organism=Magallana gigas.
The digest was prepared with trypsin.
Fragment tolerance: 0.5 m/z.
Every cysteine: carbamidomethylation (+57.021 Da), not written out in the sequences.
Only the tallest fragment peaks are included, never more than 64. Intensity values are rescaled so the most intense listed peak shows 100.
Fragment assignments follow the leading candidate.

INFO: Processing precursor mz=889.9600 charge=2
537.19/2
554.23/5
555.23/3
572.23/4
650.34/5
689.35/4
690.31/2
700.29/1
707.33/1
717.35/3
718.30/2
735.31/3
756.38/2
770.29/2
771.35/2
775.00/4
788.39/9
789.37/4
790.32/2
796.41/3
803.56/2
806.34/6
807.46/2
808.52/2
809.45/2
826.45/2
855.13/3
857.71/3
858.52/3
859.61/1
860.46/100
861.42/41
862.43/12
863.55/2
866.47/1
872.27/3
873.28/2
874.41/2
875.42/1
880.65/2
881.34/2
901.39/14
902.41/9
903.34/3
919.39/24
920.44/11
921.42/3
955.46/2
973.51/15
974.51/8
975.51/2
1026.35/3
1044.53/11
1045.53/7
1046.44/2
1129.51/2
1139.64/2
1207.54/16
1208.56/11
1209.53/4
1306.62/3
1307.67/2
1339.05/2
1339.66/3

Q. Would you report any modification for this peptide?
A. Yes. Mods: oxidation on M14.

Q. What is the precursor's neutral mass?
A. Neutral mass: 1777.905 Da; formula: (m/z − 1.00728) × 2.

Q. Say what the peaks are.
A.
650.34 y6
860.46 y8
973.51 y9
1044.53 y10
1207.54 y11
1306.62 y12
775.00 y15(2+)
572.23 b6
735.31 b7
806.34 b8
919.39 b9
1129.51 b11
955.46 y9-18
554.23 b6-18
717.35 b7-18
788.39 b8-18
901.39 b9-18
807.46 b8 isotope
861.42 y8 isotope
920.44 b9 isotope
974.51 y9 isotope
1045.53 y10 isotope
1208.56 y11 isotope
1307.67 y12 isotope

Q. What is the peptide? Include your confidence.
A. {"TEGGQVYAIPLGGM(ox)LTR": "almost certain"}

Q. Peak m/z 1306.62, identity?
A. For m/z 1306.62, the assignment is y12: the last 12 residues (VYAIPLGGMLTR), charge 1+.